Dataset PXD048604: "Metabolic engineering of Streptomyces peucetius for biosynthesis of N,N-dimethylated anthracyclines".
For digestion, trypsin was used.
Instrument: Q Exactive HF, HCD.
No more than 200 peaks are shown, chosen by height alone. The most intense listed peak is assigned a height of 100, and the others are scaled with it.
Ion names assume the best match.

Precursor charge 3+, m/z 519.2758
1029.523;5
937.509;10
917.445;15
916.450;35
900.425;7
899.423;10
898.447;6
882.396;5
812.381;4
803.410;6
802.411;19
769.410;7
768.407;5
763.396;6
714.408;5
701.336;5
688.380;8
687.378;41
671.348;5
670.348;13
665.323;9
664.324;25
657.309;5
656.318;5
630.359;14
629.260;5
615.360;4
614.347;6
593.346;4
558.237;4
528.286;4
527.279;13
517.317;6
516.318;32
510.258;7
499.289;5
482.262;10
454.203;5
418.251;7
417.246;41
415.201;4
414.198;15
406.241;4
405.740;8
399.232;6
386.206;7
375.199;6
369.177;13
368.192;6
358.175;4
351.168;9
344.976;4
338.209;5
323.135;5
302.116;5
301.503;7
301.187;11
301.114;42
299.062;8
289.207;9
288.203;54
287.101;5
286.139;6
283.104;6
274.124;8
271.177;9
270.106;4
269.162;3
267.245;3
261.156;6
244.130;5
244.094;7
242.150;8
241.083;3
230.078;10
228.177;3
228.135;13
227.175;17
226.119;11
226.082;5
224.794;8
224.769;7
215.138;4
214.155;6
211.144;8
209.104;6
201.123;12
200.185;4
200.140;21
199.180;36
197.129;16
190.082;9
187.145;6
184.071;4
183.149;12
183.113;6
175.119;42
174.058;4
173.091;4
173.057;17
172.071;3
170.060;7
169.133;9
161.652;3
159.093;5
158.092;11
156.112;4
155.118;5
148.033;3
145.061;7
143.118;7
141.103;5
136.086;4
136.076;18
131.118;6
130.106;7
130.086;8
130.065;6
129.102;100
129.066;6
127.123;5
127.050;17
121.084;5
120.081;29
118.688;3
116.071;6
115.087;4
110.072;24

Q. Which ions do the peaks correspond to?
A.
| m/z | ion |
|---|---|
| 175.119 | y1 |
| 288.203 | y2 |
| 417.246 | y3 |
| 516.318 | y4 |
| 630.359 | y5 |
| 687.378 | y6 |
| 802.411 | y7 |
| 916.450 | y8 |
| 1029.523 | y9 |
| 173.057 | b2 |
| 301.114 | b3 |
| 414.198 | b4 |
| 527.279 | b5 |
| 158.092 | y1-NH3 |
| 271.177 | y2-NH3 |
| 399.232 | y3-H2O |
| 499.289 | y4-NH3 |
| 670.348 | y6-NH3 |
| 898.447 | y8-H2O |
| 899.423 | y8-NH3 |
| 283.104 | b3-H2O |
| 510.258 | b5-NH3 |
| 145.061 | a2 |
| 386.206 | a4 |
| 287.101 | internal NDG |
| 174.058 | b2 M+1 |
| 289.207 | y2 M+1 |
| 302.116 | b3 M+1 |
| 415.201 | b4 M+1 |
| 418.251 | y3 M+1 |
| 517.317 | y4 M+1 |
| 528.286 | b5 M+1 |
| 671.348 | y6-NH3 M+1 |
| 688.380 | y6 M+1 |
| 803.410 | y7 M+1 |
| 900.425 | y8-NH3 M+1 |
| 917.445 | y8 M+1 |

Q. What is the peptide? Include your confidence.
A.
1. GDQILINDGNVELR | 99%

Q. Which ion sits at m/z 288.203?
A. m/z 288.203 is y2: the last 2 residues (LR), charge 1+.

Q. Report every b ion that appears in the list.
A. b2, b3, b4 and b5.

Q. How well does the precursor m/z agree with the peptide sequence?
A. Calculated m/z 519.2740 implies an error of +3.5 ppm.

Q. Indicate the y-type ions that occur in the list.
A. y1, y2, y3, y4, y5, y6, y7, y8 and y9.